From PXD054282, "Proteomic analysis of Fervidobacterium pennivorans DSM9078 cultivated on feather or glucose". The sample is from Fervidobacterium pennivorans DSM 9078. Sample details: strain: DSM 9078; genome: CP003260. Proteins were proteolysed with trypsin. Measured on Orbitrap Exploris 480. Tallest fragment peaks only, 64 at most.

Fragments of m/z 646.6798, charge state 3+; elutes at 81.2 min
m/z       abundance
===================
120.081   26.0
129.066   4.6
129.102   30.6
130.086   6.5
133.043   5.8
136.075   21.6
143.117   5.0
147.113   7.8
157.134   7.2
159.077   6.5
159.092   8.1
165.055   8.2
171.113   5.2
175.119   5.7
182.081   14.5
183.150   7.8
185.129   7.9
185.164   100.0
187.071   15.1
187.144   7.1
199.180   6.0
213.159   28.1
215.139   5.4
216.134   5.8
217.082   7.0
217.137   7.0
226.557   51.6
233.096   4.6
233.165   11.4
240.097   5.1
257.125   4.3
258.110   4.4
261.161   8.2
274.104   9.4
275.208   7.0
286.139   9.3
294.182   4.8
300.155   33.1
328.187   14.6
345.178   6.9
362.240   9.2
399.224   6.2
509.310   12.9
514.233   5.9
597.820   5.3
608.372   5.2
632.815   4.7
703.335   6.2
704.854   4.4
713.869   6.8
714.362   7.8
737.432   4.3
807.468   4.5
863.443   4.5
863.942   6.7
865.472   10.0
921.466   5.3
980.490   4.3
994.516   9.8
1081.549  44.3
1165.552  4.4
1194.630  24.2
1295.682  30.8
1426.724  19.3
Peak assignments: 120.081 = immonium F; 129.102 = y(1)-H2O; 130.086 = y(1)-NH3; 147.113 = y(1); 157.134 = int. AI-CO; 159.077 = int. DA-CO; 185.129 = int. AI; 185.164 = a(2); 187.071 = int. DA; 187.144 = int. TL-CO; 213.159 = b(2); 215.139 = int. TL; 216.134 = int. SK; 217.082 = int. SE; 233.096 = int. MT; 240.097 = int. EQ-H2O; 258.110 = int. EQ; 275.208 = y(2); 286.139 = int. VDA; 300.155 = int. DAI; 328.187 = b(3); 362.240 = y(3); 399.224 = b(4); 509.310 = y(4); 597.820 = y(10)++; 608.372 = y(5); 704.854 = y(12)-H2O++; 713.869 = y(12)++; 737.432 = y(6); 863.443 = y(15)++; 863.942 = y(15)++ iso1; 865.472 = y(7); 994.516 = y(8); 1081.549 = y(9); 1194.630 = y(10); 1295.682 = y(11); 1426.724 = y(12)
Potential peptides:
  LVDAIMTLSEQEVFSKK: almost certain
Modifications: none
Chemical formula: C86H144N20O28S
Precursor mass error: -0.2 ppm
Intensity explained: 69%
Bonds covered: 15 of 16
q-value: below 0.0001
Neutral mass: 1937.018 Da
Order not fixed by the main ion series: L1-V2